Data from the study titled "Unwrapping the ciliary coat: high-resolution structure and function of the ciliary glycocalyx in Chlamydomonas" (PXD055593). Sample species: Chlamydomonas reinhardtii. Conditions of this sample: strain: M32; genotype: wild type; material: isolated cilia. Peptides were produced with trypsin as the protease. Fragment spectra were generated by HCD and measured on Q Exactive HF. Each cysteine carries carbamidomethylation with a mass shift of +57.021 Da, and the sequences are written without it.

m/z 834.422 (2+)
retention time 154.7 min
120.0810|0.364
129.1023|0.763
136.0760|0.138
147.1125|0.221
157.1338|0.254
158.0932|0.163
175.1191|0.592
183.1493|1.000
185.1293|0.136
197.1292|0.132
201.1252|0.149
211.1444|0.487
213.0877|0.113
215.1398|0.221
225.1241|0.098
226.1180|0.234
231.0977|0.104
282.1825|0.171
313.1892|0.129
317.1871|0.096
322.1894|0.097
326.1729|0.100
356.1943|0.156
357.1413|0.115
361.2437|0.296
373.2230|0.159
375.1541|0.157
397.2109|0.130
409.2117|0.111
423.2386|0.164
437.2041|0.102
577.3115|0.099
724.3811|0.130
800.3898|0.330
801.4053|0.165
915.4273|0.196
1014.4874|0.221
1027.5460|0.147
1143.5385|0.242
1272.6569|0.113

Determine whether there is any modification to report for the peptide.
None.

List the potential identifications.
* PLADKEVDFTETFR, probability 99%

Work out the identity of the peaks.
  120.08 imm F
  157.13 int. LA-CO
  158.09 y1-NH3
  175.12 y1
  183.15 a2
  185.13 int. LA
  211.14 b2
  213.09 int. TE-H2O
  231.10 int. TE
  282.18 b3
  322.19 y2
  397.21 b4
  423.24 y3
  800.39 y6
  915.43 y7
  1014.49 y8
  1143.54 y9